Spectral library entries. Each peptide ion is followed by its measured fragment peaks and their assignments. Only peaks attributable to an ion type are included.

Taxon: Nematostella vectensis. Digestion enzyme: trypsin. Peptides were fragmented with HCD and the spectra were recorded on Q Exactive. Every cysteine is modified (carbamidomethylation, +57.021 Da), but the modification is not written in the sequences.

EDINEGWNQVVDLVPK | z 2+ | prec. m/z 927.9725
129.103 292 [y1-H2O+]
147.113 145 [y1+]
159.092 311 [imm. W]
226.155 106 [y2-H2O+]
244.166 1000 [y2+]
245.077 234 [b2+]
343.234 168 [y3+]
571.349 136 [y5+]
601.250 82 [b5+]
670.413 94 [y6+]
1011.586 211 [y9+]
1197.668 91 [y10+]
1254.684 286 [y11+]
P(correct): 0.99

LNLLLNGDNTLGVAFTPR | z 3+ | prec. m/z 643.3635
143.118 134 [int LG-CO]
157.097 73 [int GV]
171.114 172 [int LG]
175.119 144 [y1+]
187.145 156 [int TL-CO]
199.182 155 [int LL-CO]
200.141 69 [a2+]
211.107 69 [b2-NH3+]
215.139 573 [int TL]
227.176 170 [int LL]
228.135 622 [b2+]
255.147 123 [y2-NH3+]
272.172 203 [y2+]
341.219 428 [b3+]
371.229 125 [int TLGV]
373.222 159 [y3+]
454.304 129 [b4+]
520.289 475 [y4+]
591.325 576 [y5+]
690.394 138 [y6+]
747.416 1000 [y7+]
P(correct): 0.99

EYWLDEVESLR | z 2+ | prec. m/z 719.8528
102.056 20 [a1+]
136.076 135 [imm. Y]
159.092 1000 [imm. W]
175.120 84 [y1+]
229.119 21 [int LD]
265.119 374 [a2+]
272.177 133 [int WL-CO]
275.103 54 [b2-H2O+]
288.204 36 [y2+]
293.114 157 [b2+]
300.172 43 [int WL]
350.151 35 [int YW]
358.163 19 [int LDE]
375.236 128 [y3+]
415.199 47 [int WLD]
461.183 204 [b3-H2O+]
479.194 92 [b3+]
504.279 159 [y4+]
565.283 25 [y9-NH3++]
574.265 24 [b4-H2O+]
603.348 170 [y5+]
714.381 36 [y6-H2O+]
732.391 238 [y6+]
829.407 30 [y7-H2O+]
847.418 740 [y7+]
942.491 19 [y8-H2O+]
960.503 498 [y8+]
1146.583 284 [y9+]
P(correct): 0.99

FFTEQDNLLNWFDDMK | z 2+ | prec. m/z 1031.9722
147.113 290 [y1+]
159.092 272 [imm. W]
200.140 162 [int NL-CO]
228.135 265 [int NL]
231.098 223 [int TE]
258.110 324 [int EQ]
267.150 1000 [a2+]
278.154 290 [y2+]
295.145 710 [b2+]
393.182 219 [y3+]
396.192 193 [b3+]
508.209 299 [y4+]
655.277 768 [y5+]
841.360 263 [y6+]
955.394 623 [y7+]
1068.484 626 [y8+]
P(correct): 0.99